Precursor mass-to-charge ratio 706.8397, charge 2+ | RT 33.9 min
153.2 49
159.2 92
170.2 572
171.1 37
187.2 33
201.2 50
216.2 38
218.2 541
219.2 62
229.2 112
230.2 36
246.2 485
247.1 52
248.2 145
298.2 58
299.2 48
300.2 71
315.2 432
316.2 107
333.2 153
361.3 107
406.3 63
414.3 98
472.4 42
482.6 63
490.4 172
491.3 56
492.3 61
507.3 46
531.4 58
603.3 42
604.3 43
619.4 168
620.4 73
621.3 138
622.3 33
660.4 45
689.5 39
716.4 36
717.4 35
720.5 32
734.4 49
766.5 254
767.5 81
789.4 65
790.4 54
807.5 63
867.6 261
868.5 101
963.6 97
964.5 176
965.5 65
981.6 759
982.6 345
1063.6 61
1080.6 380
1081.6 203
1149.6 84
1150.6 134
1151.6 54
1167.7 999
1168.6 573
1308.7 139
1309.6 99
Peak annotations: 248.2 (y2 +TK); 361.3 (y3 +I); 490.4 (y4 +E); 619.4 (y5 +E); 766.5 (y6 +F); 867.6 (y7 +T); 981.6 (y8 +N); 1080.6 (y9 +V); 1167.7 (y10 +S); 246.2 (b2 +NM); 333.2 (b3 +S); 472.4 (y4-H2O); 963.6 (y8-H2O); 964.5 (y8-NH3); 1063.6 (y9-NH3); 1149.6 (y10-H2O); 1150.6 (y10-NH3); 229.2 (b2-NH3); 315.2 (b3-H2O); 414.3 (b4-H2O); 218.2 (a2); 620.4 (y5 isotope); 767.5 (y6 isotope); 868.5 (y7 isotope); 965.5 (y8-NH3 isotope); 982.6 (y8 isotope); 1081.6 (y9 isotope); 1151.6 (y10-NH3 isotope); 1168.6 (y10 isotope)
Best candidate: NMSVNTFEEITK
Probability: 99%
Modified residues: none; Cleavages seen: 9 of 11; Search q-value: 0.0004

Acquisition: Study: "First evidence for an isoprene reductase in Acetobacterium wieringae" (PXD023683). Sample conditions: organism: enrichment culture (Acetobacterium wieringae and Comamonas sp.); material: cells; medium: H2/bicarbonate minimal medium; treatment: no isoprene; time: 10 days. Cleavage enzyme: trypsin. MS instrument: Orbitrap Fusion Lumos | fragmentation: HCD. MS2 resolution: low (0.5 m/z tolerance).